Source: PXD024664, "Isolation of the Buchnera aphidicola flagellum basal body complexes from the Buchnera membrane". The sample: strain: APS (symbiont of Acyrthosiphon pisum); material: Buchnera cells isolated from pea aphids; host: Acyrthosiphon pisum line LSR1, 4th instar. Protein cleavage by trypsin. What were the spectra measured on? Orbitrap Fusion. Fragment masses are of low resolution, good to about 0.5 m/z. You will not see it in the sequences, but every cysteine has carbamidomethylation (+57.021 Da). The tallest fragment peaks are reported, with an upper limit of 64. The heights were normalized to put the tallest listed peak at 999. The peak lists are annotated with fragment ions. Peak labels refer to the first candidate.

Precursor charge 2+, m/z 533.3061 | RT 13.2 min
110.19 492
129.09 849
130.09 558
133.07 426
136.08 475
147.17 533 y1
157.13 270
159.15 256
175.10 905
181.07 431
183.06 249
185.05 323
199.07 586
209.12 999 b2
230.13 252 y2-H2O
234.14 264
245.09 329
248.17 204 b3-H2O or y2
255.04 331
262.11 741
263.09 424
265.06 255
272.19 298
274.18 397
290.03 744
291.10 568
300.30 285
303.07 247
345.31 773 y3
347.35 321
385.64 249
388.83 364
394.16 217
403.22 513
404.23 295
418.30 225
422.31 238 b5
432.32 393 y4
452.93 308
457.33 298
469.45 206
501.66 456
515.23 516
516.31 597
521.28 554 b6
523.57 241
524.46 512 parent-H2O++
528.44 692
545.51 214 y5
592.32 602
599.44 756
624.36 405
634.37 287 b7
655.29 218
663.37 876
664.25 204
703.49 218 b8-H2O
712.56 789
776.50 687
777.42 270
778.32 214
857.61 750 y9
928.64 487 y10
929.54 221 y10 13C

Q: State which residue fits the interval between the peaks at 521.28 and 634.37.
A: The spacing comes out at 113.09. That corresponds to leucine or isoleucine (L/I), residue mass 113.08.

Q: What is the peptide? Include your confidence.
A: HAGGVVISPTK (99%)

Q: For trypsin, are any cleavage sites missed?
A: No site was missed.

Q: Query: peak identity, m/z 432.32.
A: mz=432.32; ion=y4; description=the last 4 residues (SPTK), charge 1+